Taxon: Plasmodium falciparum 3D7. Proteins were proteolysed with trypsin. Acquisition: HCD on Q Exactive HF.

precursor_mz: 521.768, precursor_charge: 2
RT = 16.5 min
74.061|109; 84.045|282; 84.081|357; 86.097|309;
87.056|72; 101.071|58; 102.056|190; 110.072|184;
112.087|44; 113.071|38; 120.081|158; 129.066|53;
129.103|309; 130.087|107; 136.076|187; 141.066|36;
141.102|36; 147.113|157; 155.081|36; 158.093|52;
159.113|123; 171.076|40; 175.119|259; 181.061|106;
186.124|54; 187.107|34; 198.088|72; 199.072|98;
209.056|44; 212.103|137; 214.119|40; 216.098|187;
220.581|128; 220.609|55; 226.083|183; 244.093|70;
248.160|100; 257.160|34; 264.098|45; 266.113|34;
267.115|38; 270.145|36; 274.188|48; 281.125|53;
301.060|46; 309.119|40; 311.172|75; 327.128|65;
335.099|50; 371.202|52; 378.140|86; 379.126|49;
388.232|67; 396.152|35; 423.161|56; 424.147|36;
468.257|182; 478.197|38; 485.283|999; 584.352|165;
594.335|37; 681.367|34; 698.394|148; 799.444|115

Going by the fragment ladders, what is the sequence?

The precursor's neutral mass is 1041.521 Da, given m/z 521.768 and charge 2+.

y fragments, read from the C-terminus, starting with one water and one proton (19.018):
y1 175.119: +156.101 = R
y2 274.188: +99.069 = V
y3 388.232: +114.044 = N
y4 485.283: +97.051 = P
y5 584.352: +99.069 = V
y6 698.394: +114.042 = N
y7 799.444: +101.050 = T
The last y ion falls 243.08 short of MH+, which corresponds to perhaps D + Q, or E + N, or G + W (order unknown)

So far the sequence reads <243.08>TNVPNVR, with masses in place of the unread parts.

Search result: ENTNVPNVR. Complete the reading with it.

- EN: calculated 243.086, observed 243.08
Whole peptide: calculated 1041.520 Da, measured 1041.521.

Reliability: 99%
What each peak is: imm. T = 74.061; imm. E-H2O = 84.045; imm. N = 87.056; a1 = 102.056; imm. R-NH3 = 112.087; y1-NH3 = 158.093; y1 = 175.119; a2 = 216.098; b2-H2O = 226.083; b2 = 244.093; y2-NH3 = 257.160; y2 = 274.188; int NVP = 311.172; b3-H2O = 327.128; y3-NH3 = 371.202; y3 = 388.232; y4-NH3 = 468.257; y4 = 485.283; y5 = 584.352; y6-NH3 = 681.367; y6 = 698.394; y7 = 799.444